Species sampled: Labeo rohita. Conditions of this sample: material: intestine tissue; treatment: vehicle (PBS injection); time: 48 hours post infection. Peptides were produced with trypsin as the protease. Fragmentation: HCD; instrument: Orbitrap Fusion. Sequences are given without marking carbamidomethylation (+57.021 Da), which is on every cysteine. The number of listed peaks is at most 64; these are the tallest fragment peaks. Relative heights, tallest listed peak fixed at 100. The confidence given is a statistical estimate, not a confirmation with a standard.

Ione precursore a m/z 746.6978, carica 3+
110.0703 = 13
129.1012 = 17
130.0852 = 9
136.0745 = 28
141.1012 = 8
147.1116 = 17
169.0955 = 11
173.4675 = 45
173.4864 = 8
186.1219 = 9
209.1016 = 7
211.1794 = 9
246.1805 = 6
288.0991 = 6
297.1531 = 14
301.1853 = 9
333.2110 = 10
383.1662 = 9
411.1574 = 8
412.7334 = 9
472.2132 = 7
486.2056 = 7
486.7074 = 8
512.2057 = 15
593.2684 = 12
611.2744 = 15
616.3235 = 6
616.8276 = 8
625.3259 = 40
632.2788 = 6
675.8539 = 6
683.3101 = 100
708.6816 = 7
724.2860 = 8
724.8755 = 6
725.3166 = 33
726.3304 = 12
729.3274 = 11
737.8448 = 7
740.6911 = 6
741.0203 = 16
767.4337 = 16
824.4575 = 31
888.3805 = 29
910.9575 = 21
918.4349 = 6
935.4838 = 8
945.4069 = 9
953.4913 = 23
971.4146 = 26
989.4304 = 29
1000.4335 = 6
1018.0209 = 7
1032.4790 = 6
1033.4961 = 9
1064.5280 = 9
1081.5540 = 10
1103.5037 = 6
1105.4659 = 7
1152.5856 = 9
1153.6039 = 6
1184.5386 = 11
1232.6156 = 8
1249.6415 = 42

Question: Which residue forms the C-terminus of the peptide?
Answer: K (lysine).

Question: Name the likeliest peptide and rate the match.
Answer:
1. DGTHTVNYTPAQEGPHTVSVK (99%)

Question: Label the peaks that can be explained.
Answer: imm. H (110.0703), y1-H2O (129.1012), y1-NH3 (130.0852), imm. Y (136.0745), int PA-CO (141.1012), y1 (147.1116), int PA (169.0955), y2 (246.1805), int PAQ (297.1531), y3 (333.2110), a4 (383.1662), b4 (411.1574), y8²⁺ (412.7334), b9-H2O²⁺ (486.2056), b9-NH3²⁺ (486.7074), b5 (512.2057), b6-H2O (593.2684), b6 (611.2744), y12-H2O²⁺ (616.3235), y12-H2O²⁺ 13C (616.8276), y12²⁺ (625.3259), y13²⁺ (675.8539), b7 (725.3166), precursor-H2O³⁺ (740.6911), precursor-NH3³⁺ (741.0203), y7 (767.4337), y8 (824.4575), b8 (888.3805), y9-H2O (935.4838), y9 (953.4913), b9-H2O (971.4146), b9 (989.4304), y19²⁺ (1033.4961), y10-NH3 (1064.5280), y10 (1081.5540), y11 (1152.5856), y12-NH3 (1232.6156), y12 (1249.6415)

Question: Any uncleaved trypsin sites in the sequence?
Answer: Missed sites: 0.

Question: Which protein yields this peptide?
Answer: Filamin-C (H4Q32_018069, A0ABQ8LBE8), residues 1524 to 1544; the same sequence is also encoded elsewhere (other genes: 1).

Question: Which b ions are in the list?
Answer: b4, b5, b6, b7, b8 and b9.